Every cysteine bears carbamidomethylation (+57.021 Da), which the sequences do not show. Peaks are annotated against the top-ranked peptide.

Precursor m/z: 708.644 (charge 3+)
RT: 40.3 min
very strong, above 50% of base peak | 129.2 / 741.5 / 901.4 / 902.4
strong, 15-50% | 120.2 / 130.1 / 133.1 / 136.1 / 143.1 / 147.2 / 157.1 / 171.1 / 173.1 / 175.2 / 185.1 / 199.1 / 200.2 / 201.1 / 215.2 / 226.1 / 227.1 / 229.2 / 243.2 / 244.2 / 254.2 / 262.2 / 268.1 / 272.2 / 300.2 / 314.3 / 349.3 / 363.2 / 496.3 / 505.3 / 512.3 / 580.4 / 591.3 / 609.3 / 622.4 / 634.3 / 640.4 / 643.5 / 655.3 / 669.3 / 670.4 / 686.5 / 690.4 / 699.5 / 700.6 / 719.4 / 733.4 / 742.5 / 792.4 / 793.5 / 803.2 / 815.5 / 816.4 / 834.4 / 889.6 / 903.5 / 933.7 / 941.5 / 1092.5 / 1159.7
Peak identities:
175.2,y1
262.2,y2
349.3,y3
512.3,y4
640.4,y5
741.5,y6
901.4,y7
143.1,b2
363.2,b4
591.3,b6
244.2,y2-H2O
643.5,y11-H2O++
1092.5,b11-H2O
136.1,imm. Y
742.5,y6 13C
902.4,y7 13C
Sequence: AAGYVEETSDSICTQYSSR
Match confidence: 99%
Alternatives: none
Mods: only the fixed ones
Molecular formula: C87H134N24O36S
Calculated mass: 2122.9113 Da
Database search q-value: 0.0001
Protein's organism: Exaiptasia diaphana
Order taken from the database: G3-Y4, V5-E6, E7-I12

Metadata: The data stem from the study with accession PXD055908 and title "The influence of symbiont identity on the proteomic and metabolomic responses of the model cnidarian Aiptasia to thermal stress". The sample was sourced from Exaiptasia diaphana. Experimental condition: material: host tissue fraction (symbionts removed). The digesting enzyme was trypsin. Run on Orbitrap Fusion Lumos, fragmented with HCD. Expect fragment mass errors of up to 0.5 m/z.